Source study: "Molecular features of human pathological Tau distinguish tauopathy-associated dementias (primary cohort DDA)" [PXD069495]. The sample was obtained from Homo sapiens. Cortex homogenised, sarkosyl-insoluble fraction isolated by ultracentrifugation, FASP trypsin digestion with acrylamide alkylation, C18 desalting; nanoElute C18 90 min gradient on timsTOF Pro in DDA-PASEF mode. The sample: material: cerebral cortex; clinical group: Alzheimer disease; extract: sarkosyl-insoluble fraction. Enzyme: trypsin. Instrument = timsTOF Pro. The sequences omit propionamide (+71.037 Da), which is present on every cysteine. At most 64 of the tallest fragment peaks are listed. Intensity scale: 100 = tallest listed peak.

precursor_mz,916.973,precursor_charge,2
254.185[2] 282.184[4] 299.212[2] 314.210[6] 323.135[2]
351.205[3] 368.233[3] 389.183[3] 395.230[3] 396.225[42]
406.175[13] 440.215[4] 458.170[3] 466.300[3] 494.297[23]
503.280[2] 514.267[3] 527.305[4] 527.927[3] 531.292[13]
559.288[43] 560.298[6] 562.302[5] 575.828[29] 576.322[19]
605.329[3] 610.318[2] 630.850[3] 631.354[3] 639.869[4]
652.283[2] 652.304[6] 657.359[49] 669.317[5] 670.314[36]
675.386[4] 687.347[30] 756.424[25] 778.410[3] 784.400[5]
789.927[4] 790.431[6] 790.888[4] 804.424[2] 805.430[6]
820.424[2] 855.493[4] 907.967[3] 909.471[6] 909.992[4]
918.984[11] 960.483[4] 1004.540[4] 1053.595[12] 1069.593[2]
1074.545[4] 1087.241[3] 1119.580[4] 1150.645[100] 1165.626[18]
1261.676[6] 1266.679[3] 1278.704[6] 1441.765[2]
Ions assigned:
| m/z | ion |
|---|---|
| 314.21 | b3 |
| 560.30 | y10^2 |
| 562.30 | y5 |
| 675.39 | y6 |
| 804.42 | y7 |
| 907.97 | p-18^2 |
| 1004.54 | y9 |
| 1119.58 | y10 |
Top hit: ITVVDDADTVELCGALK - good, 90%
Modified residues: only the fixed ones; Theoretical neutral mass: 1831.9237 Da; Matched intensity: 5%; Backbone bonds with an ion: 6 of 16; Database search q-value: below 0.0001; Source protein: Glycerol-3-phosphate dehydrogenase 1-like protein (GPD1L, Q8N335); Residues: 190-206; Taxon: Homo sapiens